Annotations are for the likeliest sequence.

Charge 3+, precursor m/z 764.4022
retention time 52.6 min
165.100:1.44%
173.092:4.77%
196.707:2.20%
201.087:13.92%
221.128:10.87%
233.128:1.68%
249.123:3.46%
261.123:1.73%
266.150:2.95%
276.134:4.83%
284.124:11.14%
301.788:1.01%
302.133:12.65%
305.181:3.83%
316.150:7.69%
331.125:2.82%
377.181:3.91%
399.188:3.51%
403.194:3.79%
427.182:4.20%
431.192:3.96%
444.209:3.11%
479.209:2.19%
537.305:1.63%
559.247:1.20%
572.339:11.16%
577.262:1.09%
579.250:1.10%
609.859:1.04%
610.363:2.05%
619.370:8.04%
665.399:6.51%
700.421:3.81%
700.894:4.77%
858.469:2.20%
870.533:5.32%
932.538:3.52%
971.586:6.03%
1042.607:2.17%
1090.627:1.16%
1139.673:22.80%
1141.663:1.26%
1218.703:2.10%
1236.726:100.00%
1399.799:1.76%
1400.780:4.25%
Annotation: 305.18: y3 +SAK | 572.34: y6 +PAV | 870.53: y9 +GLK | 971.59: y10 +T | 1139.67: y12 +PA | 1236.73: y13 +P | 1399.80: y14 +Y | 201.09: b2 +AE | 302.13: b3 +T | 577.26: b5 +FQ | 1218.70: y13-H2O | 609.86: y13-H2O++ | 284.12: b3-H2O | 431.19: b4-H2O | 559.25: b5-H2O | 173.09: a2 | 221.13: TF-CO internal | 233.13: YP-CO internal | 249.12: TF internal | 261.12: YP internal | 266.15: PPA internal | 276.13: FQ internal | 316.15: SDI internal | 331.13: QSD internal | 377.18: TFQ internal | 444.21: QSDI internal | 479.21: SDIY internal | 537.31: PPATGL internal
Call: AETFQSDIYPPATGLKPAVSAK
Confidence in the match: 99%
Modifications: none | Molecular formula: C104H163N25O33 | Bond coverage: 10 of 21 | Order taken from the database: A1-E2, F4-Q5, S6-I8, P11-A12, G14-K16, P17-V19, S20-K22

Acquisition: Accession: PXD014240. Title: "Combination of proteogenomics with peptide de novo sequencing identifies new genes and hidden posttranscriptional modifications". The specimen is from Sordaria macrospora. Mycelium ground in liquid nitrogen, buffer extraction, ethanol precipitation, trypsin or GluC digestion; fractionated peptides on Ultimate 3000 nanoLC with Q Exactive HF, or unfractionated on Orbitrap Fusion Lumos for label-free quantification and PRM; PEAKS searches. Sample details: strain: R19027 (wild type); genotype: wild type; genome: PRJNA391581; material: mycelium; time: 7 days; medium: BMM liquid medium; method: trypsin digestion, pH 8. The peptides result from digestion with trypsin.